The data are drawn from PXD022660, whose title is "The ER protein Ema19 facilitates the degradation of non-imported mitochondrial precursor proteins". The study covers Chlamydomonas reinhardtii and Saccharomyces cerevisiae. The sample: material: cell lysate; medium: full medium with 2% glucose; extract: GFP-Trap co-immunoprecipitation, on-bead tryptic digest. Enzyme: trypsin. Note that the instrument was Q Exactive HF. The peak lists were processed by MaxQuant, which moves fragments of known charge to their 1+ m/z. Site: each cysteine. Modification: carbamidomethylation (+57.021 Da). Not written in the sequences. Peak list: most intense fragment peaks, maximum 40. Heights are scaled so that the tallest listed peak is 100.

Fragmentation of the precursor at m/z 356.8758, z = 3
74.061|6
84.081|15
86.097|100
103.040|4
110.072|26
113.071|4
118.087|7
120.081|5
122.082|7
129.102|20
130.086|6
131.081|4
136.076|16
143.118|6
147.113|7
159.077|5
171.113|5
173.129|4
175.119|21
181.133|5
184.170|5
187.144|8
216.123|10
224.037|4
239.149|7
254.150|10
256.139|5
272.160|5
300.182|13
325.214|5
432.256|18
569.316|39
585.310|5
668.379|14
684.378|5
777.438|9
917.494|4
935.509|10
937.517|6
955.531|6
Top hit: IGTIVH(+15.99)KER, 0.60
Fragment ions: y_1 +R = 175.119; y_3 +KE = 432.256; y_4 +H(+15.99) = 585.310; y_5 +V = 684.378; y_8 +GTI = 955.531; b_2 +IG = 171.113; b_3 +T = 272.160; y_8-H2O = 937.517; b_3-H2O = 254.150; a_2 = 143.118; internal GT-CO = 131.081; internal GT = 159.077; T immonium = 74.061; K-NH3 immonium = 84.081; L/I immonium = 86.097; H immonium = 110.072